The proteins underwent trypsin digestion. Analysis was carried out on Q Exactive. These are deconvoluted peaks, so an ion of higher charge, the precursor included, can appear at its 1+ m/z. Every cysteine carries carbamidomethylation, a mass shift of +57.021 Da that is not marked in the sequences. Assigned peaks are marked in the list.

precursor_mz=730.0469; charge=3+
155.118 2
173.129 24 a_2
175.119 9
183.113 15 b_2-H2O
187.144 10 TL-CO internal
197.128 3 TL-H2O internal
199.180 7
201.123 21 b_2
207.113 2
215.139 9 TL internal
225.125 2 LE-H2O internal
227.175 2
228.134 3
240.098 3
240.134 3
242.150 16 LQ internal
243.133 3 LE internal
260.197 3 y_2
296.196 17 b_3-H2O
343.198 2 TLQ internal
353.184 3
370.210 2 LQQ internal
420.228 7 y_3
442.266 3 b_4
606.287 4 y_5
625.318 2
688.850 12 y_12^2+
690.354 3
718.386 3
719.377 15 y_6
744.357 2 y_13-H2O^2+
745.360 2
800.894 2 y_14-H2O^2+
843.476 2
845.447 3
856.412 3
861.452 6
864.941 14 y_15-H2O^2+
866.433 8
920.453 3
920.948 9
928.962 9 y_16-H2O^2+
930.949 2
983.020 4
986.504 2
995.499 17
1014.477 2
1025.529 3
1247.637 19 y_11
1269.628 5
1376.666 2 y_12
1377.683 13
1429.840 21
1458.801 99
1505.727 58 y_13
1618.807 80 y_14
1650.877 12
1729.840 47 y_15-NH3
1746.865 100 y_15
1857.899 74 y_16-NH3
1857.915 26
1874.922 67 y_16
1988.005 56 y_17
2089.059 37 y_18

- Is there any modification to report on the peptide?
  No.

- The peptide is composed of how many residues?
  It has 19 residues.

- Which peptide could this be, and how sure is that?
  - VTLQQLEEGSRLDLGECLK (high, 99%)

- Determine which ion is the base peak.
  m/z 1746.865 corresponds to y_15, i.e. the last 15 residues (QLEEGSRLDLGECLK), charge 1+.